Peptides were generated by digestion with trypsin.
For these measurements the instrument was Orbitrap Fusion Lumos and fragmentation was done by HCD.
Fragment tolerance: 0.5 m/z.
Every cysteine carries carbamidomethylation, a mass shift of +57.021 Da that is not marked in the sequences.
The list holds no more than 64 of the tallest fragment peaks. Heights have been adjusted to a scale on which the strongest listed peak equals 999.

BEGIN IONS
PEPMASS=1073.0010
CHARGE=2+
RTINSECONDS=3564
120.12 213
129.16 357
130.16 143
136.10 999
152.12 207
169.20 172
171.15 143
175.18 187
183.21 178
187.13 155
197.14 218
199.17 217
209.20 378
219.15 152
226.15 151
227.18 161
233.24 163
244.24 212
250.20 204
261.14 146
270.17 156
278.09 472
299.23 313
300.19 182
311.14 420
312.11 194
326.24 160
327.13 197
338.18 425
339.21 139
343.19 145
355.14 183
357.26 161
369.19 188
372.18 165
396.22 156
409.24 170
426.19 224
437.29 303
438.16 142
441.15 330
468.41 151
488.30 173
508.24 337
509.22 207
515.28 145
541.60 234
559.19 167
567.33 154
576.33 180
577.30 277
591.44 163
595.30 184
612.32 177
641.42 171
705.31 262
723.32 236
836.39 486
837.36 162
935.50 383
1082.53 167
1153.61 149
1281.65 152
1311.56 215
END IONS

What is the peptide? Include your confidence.
1. AHEVASQLVM(ox)AAGIYNYYE | 99%

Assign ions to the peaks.
136.10 is immonium Y | 209.20 is b2 | 311.14 is y2 | 338.18 is b3 | 409.24 is a4 | 437.29 is b4 | 468.41 is b9^2+ | 508.24 is b5 | 567.33 is a6 | 577.30 is b6-H2O | 595.30 is b6 | 705.31 is b7-H2O | 723.32 is b7 | 836.39 is b8 | 837.36 is b8 13C | 935.50 is b9 | 1082.53 is b10 | 1153.61 is b11 | 1281.65 is b13

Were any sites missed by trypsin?
No site was missed.